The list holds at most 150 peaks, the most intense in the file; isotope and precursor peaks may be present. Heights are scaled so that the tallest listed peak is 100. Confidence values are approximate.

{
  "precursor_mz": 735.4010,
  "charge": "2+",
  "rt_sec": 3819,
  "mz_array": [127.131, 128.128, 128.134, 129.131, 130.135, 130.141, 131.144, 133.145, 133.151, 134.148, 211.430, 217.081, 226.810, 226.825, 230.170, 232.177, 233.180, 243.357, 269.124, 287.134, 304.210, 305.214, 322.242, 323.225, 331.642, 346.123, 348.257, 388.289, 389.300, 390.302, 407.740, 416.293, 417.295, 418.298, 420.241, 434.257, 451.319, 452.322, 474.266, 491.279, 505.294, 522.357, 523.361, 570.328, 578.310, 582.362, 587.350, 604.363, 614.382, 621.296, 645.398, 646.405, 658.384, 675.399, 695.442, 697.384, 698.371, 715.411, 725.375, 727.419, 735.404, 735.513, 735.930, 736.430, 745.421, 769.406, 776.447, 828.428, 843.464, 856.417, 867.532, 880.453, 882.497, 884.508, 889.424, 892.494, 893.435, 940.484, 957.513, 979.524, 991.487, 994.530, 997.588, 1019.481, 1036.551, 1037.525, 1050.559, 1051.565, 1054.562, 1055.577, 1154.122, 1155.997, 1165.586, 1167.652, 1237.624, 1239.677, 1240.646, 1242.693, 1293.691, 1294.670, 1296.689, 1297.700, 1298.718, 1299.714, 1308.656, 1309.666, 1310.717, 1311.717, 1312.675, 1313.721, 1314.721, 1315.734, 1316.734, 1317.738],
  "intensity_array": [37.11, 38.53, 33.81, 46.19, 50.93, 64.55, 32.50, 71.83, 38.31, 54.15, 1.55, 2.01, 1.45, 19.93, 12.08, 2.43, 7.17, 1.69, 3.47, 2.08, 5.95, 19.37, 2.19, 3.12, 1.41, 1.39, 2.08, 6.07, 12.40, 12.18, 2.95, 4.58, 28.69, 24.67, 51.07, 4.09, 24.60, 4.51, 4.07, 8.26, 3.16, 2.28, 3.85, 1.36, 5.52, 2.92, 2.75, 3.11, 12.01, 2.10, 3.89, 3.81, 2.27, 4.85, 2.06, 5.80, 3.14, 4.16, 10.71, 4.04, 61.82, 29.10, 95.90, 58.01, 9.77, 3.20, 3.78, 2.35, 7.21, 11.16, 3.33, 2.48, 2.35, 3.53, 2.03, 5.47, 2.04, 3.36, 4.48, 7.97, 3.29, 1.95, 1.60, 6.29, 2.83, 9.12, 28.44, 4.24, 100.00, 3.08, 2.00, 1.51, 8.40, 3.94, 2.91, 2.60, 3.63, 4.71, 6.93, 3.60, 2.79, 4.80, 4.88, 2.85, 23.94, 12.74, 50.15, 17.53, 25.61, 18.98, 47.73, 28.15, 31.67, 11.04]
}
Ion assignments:
127.131	reporter ion
128.128	reporter ion
128.134	reporter ion
129.131	reporter ion
130.135	reporter ion
130.141	reporter ion
131.144	reporter ion
133.145	reporter ion
133.151	reporter ion
134.148	reporter ion
305.214	cleaved tag
420.241	b1
451.319	y1
452.322	y1 iso1
491.279	b2
578.310	b3
614.382	y2
697.384	a4
725.375	b4
735.404	precursor++
745.421	y3
828.428	a5
856.417	b5
892.494	y4
979.524	y5
991.487	a6
1019.481	b6
1050.559	y6
1051.565	y6 iso1
Proposed sequence: (tmtpro)-N(deam)ASFMYK(tmtpro), 99%
Mods: a TMTpro tag on the N-terminus, deamidation on N1 and a TMTpro tag on K7 | Formula: C55[13C]14H106N10[15N]4O18S | Precursor mass error: -0.5 ppm | Explained intensity: 46% | Bonds covered: 6 of 6 | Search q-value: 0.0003 | Protein's organism: Bdellovibrio bacteriovorus | Observed mass: 1468.787 Da | Order not fixed by the main ion series: none

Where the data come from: The digestion used trypsin. Tandem mass spectra were obtained on Orbitrap Fusion Lumos.